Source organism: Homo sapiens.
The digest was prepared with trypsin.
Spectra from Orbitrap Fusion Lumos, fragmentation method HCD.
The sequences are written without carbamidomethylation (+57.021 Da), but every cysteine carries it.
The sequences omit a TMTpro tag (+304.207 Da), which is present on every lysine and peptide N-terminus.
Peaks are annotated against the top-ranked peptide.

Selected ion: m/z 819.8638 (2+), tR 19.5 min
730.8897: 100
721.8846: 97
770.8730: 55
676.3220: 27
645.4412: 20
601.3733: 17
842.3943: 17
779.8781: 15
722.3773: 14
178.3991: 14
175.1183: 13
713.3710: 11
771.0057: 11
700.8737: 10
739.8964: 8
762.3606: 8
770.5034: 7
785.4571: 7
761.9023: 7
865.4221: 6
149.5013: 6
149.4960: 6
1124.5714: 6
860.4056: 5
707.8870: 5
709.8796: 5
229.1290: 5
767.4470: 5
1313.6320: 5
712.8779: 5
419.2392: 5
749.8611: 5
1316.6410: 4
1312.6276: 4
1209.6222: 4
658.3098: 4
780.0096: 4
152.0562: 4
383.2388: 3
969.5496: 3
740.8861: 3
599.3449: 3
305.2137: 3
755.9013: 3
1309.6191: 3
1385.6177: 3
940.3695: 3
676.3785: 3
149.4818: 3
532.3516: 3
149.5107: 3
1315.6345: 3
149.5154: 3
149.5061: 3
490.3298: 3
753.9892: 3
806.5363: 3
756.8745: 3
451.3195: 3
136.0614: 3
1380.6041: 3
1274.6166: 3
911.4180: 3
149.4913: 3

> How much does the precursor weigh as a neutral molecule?
Result 1637.713 Da; calc: (m/z − 1.00728) × 2.

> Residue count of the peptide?
Number of residues: 10.

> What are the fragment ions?
175.1183 y1 +R; 419.2392 y3 +PF; 676.3220 y5 +PC; 940.3695 y7 +PS(+79.97); 532.3516 b2 +AR; 842.3943 y7-H3PO4; 601.3733 b3-H3PO4; 865.4221 b5-H3PO4; 770.8730 p-H3PO4^2; 305.2137 whole tag

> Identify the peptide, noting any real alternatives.
ARS(+79.97)PS(+79.97)PCPFR
Confidence: secure